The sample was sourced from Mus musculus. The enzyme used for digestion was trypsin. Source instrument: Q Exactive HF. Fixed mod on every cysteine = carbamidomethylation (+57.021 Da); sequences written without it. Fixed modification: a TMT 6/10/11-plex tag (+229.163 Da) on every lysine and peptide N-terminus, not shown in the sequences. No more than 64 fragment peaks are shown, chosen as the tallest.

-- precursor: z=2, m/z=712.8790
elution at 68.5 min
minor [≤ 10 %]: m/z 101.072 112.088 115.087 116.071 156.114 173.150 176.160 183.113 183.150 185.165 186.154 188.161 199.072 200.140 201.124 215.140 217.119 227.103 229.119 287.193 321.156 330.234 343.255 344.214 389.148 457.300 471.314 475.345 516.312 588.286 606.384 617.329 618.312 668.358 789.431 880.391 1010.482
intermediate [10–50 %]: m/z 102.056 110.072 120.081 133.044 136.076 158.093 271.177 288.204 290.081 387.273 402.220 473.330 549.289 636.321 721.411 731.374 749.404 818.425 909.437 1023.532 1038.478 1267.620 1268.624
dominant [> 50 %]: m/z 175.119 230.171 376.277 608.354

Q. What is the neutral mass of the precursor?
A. The value is 1423.743 Da, the product of (m/z − 1.00728) and 2.

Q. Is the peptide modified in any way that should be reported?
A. No, there is none to report.

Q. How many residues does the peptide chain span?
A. 10 amino acid residues.

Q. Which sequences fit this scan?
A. GDFSLCEVLR
Confidence: near certain
Close rivals: none in contention

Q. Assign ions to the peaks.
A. y1 = 175.119, y2 = 288.204, y3 = 387.273, y4 = 516.312, y6 = 789.431, y8 = 1023.532, b1 = 287.193, b2 = 402.220, b3 = 549.289, b4 = 636.321, b5 = 749.404, b6 = 909.437, b7 = 1038.478, y1-NH3 = 158.093, y2-NH3 = 271.177, b4-H2O = 618.312, a5 = 721.411, a7 = 1010.482, int. CEV = 389.148, Imm-E = 102.056, Imm-R-NH3 = 112.088, Imm-F = 120.081, Imm-C(cam) = 133.044, cleaved tag = 230.171

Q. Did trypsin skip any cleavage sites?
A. Zero.

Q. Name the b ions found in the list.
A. b1, b2, b3, b4, b5, b6 and b7.

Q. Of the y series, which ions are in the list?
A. y1, y2, y3, y4, y6 and y8.